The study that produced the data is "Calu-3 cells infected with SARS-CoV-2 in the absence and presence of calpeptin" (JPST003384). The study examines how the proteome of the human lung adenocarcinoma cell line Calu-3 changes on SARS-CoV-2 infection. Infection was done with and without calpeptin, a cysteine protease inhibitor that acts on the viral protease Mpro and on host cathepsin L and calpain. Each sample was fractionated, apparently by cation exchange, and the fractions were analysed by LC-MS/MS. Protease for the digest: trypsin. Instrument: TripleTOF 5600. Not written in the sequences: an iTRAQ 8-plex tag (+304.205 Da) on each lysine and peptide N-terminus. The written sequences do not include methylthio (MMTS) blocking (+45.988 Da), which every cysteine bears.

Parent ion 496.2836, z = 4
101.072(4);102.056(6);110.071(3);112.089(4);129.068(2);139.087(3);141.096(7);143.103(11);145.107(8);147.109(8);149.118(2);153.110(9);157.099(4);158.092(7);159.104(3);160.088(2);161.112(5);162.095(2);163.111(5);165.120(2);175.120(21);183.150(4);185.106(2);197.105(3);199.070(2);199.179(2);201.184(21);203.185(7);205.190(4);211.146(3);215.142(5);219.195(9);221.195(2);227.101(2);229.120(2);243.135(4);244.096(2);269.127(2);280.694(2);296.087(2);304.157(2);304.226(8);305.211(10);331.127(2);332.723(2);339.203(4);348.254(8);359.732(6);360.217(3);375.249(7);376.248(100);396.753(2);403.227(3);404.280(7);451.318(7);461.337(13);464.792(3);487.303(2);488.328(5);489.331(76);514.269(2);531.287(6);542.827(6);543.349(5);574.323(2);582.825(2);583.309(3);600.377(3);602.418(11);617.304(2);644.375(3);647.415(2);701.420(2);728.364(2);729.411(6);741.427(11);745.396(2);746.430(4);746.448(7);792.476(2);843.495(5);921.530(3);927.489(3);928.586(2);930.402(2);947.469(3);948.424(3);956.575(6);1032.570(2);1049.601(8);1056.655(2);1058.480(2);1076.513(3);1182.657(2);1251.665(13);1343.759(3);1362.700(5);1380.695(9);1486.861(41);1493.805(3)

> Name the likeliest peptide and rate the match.
  AIIESDQEQGRK - 99%

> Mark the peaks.
101.072	Imm-Q
102.056	Imm-E
243.135	int IE
305.211	whole tag
331.127	int SDQ
332.723	y3++
348.254	a1
376.248	b1
396.753	y4++
451.318	y1
461.337	a2
489.331	b2
582.825	y7++
602.418	b3
647.415	y3-NH3
921.530	y5
1032.570	y6-NH3
1049.601	y6
1251.665	y8
1362.700	y9-H2O
1380.695	y9
1493.805	y10

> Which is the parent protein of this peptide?
Secernin-1 (SCRN1, Q12765), residues 356 to 367.

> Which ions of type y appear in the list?
y1, y3, y4, y5, y6, y7, y8, y9 and y10.